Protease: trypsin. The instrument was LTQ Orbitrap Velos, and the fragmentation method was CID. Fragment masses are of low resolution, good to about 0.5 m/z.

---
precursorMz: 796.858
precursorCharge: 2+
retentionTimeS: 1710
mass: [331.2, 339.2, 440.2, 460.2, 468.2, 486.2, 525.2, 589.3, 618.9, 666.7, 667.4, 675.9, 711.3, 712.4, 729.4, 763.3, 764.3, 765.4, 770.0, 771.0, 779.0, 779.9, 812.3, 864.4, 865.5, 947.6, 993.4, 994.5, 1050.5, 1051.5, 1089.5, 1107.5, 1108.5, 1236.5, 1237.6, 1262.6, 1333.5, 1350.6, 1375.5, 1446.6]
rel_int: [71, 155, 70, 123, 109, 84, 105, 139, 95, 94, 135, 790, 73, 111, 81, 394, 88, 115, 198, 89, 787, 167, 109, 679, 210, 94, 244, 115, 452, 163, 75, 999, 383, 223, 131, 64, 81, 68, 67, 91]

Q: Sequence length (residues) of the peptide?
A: 14 residues.

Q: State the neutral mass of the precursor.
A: 1591.701 Da [(m/z − 1.00728) × 2].

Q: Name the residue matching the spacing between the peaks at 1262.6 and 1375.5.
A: Taking the difference yields 112.9, in agreement with leucine or isoleucine (L/I), residue mass 113.1.

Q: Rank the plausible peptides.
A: ELNEGGETC(pam)EELAK
Estimated confidence: 0.99

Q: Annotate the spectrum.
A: 331.2 (y3), 339.2 (b3-H2O), 460.2 (y4), 468.2 (b4-H2O), 486.2 (b4), 525.2 (b5-H2O), 589.3 (y5), 618.9 (y11^2), 675.9 (y12^2), 711.3 (b7-H2O), 729.4 (b7), 763.3 (y6), 764.3 (y6 M+1), 812.3 (b8-H2O), 864.4 (y7), 865.5 (y7 M+1), 993.4 (y8), 994.5 (y8 M+1), 1050.5 (y9), 1051.5 (y9 M+1), 1089.5 (y10-H2O), 1107.5 (y10), 1108.5 (y10 M+1), 1236.5 (y11), 1237.6 (y11 M+1), 1262.6 (b11), 1333.5 (y12-NH3), 1350.6 (y12), 1375.5 (b12), 1446.6 (b13)

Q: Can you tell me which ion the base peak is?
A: You are looking at y10 at m/z 1107.5, which corresponds to the last 10 residues (GGETCEELAK), charge 1+.

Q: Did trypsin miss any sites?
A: None.